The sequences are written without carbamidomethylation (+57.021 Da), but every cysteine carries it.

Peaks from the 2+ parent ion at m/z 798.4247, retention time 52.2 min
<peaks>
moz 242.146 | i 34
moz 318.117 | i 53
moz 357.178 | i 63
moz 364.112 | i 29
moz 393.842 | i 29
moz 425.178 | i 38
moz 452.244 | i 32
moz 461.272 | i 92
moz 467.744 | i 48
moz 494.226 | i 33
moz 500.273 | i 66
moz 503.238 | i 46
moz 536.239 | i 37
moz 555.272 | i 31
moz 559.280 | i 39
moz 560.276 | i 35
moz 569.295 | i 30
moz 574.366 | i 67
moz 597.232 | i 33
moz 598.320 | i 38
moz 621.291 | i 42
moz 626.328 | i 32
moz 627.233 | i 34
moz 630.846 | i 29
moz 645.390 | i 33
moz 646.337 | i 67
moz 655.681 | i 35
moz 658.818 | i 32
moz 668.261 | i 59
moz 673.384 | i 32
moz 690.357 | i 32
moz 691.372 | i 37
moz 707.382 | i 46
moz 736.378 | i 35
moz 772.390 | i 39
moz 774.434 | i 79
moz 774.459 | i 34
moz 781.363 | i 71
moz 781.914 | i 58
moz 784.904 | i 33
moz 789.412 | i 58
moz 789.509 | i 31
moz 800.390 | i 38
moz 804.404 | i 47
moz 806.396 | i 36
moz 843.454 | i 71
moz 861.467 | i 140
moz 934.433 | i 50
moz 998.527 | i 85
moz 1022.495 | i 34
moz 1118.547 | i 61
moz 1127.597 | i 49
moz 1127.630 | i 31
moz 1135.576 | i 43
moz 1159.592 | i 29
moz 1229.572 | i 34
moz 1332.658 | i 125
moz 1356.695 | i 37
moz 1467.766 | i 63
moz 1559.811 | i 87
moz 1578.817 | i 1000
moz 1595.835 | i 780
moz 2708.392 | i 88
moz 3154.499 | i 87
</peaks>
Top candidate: QLLDQHSEALQSVK 99%
Modifications: none
Elemental formula: C68H114N20O24
Error: +2.1 ppm
Share of listed intensity explained: 44%
Backbone bonds with an ion: 8 of 13
From protein: Protein N-terminal amidase (nta1, O60178)
Stretches of unproven order: L3-Q5, Q11-K14
Peak labels: {"b2+": 242.15, "int(LDQ)": 357.18, "int(HSEA)": 425.18, "b4-H2O+": 452.24, "y4+": 461.27, "b9-NH3++": 503.24, "b10-H2O++": 559.28, "y5+": 574.37, "b5+": 598.32, "y6+": 645.39, "y7+": 774.43, "precursor-H2O++": 789.41, "b7-H2O+": 804.40, "y8-H2O+": 843.45, "y8+": 861.47, "b8-NH3+": 934.43, "y9+": 998.53, "b9+": 1022.50, "b10-NH3+": 1118.55, "b10+": 1135.58, "b12-H2O+": 1332.66, "y13+": 1467.77, "precursor+": 1595.84}

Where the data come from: organism=Schizosaccharomyces pombe 927. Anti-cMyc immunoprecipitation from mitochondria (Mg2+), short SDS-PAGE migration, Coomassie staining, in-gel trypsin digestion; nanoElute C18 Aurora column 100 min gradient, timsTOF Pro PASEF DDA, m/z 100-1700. Sample conditions: material: mitochondria; extract: anti-cMyc immunoprecipitate. Proteins were subjected to digestion with trypsin. MS instrument: timsTOF Pro.